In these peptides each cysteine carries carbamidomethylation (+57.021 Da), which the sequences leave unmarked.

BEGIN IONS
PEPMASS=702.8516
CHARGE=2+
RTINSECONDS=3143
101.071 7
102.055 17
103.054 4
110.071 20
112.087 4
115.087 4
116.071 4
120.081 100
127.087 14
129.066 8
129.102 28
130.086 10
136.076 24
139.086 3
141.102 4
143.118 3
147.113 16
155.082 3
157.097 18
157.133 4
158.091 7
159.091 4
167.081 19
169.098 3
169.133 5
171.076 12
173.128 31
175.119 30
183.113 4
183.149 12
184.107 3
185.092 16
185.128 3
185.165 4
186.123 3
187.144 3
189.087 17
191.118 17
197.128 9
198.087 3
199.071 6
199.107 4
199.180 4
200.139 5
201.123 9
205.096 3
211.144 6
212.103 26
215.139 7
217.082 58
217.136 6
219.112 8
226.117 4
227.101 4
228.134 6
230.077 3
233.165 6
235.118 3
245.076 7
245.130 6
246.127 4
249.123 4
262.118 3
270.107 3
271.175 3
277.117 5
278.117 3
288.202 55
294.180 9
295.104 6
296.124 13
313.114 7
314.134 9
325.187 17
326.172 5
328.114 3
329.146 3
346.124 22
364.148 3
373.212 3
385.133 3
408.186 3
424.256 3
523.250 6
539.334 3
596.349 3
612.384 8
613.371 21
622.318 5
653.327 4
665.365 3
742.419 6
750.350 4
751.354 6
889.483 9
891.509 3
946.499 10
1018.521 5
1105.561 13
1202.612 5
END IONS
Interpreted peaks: y1 (147.113), y2 (294.180), y4 (523.250), y5 (622.318), y8 (946.499), b2 (217.082), b3 (346.124), y1-H2O (129.102), y1-NH3 (130.086), b2-H2O (199.071), b3-H2O (328.114), a2 (189.087), internal IPN (325.187), internal VND (329.146), internal PNIV (424.256), internal PNIVND (653.327), E immonium (102.055), F immonium (120.081)
Best match: TDEIPNIVNDFK
Confidence: 99%
Monoisotopic mass: 1403.6933 Da
Stretches of unproven order: T1-D2, P5-I7, N9-D10

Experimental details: Cleavage enzyme: trypsin. These are HCD spectra.